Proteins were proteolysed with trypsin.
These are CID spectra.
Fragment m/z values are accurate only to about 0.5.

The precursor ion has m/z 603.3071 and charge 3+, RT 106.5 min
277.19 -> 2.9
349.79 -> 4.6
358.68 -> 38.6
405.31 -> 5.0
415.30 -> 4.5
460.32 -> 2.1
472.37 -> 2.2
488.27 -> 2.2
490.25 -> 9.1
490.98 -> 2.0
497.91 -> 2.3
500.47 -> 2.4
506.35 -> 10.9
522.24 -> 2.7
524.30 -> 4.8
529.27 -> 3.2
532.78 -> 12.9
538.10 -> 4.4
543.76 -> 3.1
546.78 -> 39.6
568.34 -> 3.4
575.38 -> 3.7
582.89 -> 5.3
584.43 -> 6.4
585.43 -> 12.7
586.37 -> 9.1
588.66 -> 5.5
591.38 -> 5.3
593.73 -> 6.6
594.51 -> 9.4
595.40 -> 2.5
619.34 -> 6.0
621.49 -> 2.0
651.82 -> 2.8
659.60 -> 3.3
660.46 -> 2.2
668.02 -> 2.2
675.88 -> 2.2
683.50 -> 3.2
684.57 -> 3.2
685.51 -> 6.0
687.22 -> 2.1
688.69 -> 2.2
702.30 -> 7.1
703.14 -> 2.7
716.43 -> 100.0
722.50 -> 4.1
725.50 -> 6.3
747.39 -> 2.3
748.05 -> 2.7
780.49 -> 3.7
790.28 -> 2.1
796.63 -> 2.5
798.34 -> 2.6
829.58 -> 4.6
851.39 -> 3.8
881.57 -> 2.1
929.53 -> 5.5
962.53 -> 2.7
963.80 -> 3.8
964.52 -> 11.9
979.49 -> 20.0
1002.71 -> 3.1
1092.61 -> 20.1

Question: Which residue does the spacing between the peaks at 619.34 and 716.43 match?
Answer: Taking the difference yields 97.09, in agreement with proline (P), residue mass 97.05.

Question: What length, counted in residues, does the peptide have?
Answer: Residue count: 15.

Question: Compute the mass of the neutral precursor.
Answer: It is 1806.899 Da, since (m/z − 1.00728) × 3 gives that value.

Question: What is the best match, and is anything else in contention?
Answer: KFEWMEQLPLTSNGK (near certain, 99%)

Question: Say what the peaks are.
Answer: 358.68 (y(7)++), 415.30 (y(8)++), 490.25 (b(7)++), 506.35 (y(5)), 546.78 (b(8)++), 591.38 (b(4)), 619.34 (y(6)), 716.43 (y(7)), 722.50 (b(5)), 829.58 (y(8)), 851.39 (b(6)), 979.49 (b(7)), 1092.61 (b(8))

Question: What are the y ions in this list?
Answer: y5, y6, y7 and y8.

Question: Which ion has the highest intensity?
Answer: You are looking at y(7) at m/z 716.43, which corresponds to the last 7 residues (PLTSNGK), charge 1+.

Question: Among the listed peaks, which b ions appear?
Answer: b4, b5, b6, b7 and b8.